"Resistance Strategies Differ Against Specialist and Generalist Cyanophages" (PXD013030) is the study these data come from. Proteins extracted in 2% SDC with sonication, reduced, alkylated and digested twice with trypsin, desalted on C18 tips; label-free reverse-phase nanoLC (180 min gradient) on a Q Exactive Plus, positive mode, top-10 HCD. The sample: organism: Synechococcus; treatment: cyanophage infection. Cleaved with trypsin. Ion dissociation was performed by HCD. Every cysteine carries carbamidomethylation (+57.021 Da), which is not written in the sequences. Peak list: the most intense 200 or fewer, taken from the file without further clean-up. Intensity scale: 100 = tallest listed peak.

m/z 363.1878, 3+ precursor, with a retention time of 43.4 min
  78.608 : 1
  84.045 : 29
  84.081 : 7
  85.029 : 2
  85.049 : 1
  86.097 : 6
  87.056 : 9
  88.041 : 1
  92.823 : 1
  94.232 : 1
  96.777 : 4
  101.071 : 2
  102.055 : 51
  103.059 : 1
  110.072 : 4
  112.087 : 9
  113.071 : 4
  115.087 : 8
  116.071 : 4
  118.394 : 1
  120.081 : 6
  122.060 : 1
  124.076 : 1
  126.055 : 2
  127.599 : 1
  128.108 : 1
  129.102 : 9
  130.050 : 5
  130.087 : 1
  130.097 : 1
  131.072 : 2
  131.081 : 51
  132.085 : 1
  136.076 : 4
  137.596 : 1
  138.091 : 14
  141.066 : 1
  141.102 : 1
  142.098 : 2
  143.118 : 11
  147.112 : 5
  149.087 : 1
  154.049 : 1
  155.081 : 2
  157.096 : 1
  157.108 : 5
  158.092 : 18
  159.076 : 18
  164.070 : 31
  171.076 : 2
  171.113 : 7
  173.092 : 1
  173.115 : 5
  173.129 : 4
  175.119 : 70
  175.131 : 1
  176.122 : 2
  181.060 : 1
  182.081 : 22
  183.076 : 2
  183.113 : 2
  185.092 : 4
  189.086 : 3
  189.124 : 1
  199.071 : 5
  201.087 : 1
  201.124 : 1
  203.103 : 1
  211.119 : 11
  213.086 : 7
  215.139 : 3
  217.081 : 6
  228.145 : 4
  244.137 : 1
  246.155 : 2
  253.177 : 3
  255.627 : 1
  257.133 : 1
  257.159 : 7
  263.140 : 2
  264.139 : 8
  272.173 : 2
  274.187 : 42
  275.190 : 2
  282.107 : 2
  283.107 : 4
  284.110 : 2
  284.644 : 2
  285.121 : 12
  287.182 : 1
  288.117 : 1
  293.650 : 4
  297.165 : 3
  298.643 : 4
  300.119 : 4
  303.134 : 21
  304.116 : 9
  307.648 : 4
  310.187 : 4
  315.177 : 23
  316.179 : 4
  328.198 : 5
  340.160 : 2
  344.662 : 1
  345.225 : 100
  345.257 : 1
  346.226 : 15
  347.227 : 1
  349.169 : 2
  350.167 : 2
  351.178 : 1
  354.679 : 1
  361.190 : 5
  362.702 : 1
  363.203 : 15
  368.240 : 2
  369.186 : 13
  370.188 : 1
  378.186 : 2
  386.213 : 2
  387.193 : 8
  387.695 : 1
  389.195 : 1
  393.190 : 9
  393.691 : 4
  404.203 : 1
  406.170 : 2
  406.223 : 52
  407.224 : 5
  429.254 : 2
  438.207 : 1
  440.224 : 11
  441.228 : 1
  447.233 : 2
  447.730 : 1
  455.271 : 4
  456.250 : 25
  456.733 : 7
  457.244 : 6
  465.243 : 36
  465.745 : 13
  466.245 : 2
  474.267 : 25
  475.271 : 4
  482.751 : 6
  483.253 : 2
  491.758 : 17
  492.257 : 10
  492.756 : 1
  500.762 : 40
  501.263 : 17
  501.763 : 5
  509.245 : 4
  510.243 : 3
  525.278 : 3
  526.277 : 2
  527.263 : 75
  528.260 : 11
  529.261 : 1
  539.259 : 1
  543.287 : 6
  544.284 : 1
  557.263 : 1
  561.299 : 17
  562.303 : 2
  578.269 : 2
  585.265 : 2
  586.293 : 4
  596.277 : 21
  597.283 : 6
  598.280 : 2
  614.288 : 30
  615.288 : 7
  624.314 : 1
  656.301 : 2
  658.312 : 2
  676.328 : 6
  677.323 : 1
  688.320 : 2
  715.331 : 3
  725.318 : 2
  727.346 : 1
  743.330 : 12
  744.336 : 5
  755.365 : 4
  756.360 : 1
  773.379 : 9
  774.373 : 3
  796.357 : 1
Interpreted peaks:
  175.12 y1
  274.19 y2
  137.60 y2^2
  345.23 y3
  173.12 y3^2
  474.27 y4
  561.30 y5
  676.33 y6
  773.38 y7
  387.19 y7^2
  465.24 y8^2
  500.76 y9^2
  159.08 b2
  315.18 b3
  158.09 b3^2
  614.29 b6
  307.65 b6^2
  743.33 b7
  157.11 y1-18
  257.16 y2-17
  328.20 y3-17
  457.24 y4-17
  543.29 y5-18
  658.31 y6-18
  755.37 y7-18
  378.19 y7-18^2
  456.73 y8-17^2
  491.76 y9-18^2
  141.07 b2-18
  297.17 b3-18
  149.09 b3-18^2
  509.25 b5-18
  596.28 b6-18
  298.64 b6-18^2
  725.32 b7-18
  796.36 b8-18
  131.08 a2
  287.18 a3
  586.29 a6
  143.12 internal AV-28
  171.11 internal AV
  173.09 internal EA-28
  183.08 internal EA-18
  185.09 internal PD-28
  189.09 internal SE-28
  199.07 internal SE-18
  201.09 internal EA
  213.09 internal PD
  217.08 internal SE
  228.15 internal AR
  282.11 internal PDS-18
  288.12 internal SEA
  300.12 internal PDS
  369.19 internal RPD
  440.22 internal ARPD
  84.05 imm E-18
  88.04 imm D
  102.06 imm E
  112.09 imm R-17
  85.05 imm E-18 13C
  103.06 imm E 13C
  132.09 a2 13C
  176.12 y1 13C
  275.19 y2 13C
  316.18 b3 13C
  346.23 y3 13C
  347.23 y3 13C2
  370.19 internal RPD 13C
  387.70 y7^2 13C
  441.23 internal ARPD 13C
  465.75 y8^2 13C
  466.25 y8^2 13C2
  475.27 y4 13C
  492.26 y9-18^2 13C
  492.76 y9-18^2 13C2
  501.26 y9^2 13C
  501.76 y9^2 13C2
  562.30 y5 13C
  597.28 b6-18 13C
  615.29 b6 13C
  744.34 b7 13C
Sequence: SARPDSEAVR
How sure: secure, 99%
Molecular formula: C43H74N16O17 | Theoretical neutral mass: 1086.5418 Da | Mass error: -0.2 ppm | Share of listed intensity explained: 62% | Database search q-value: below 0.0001 | Neutral mass: 1086.542 Da | Order not shown by the fragments: none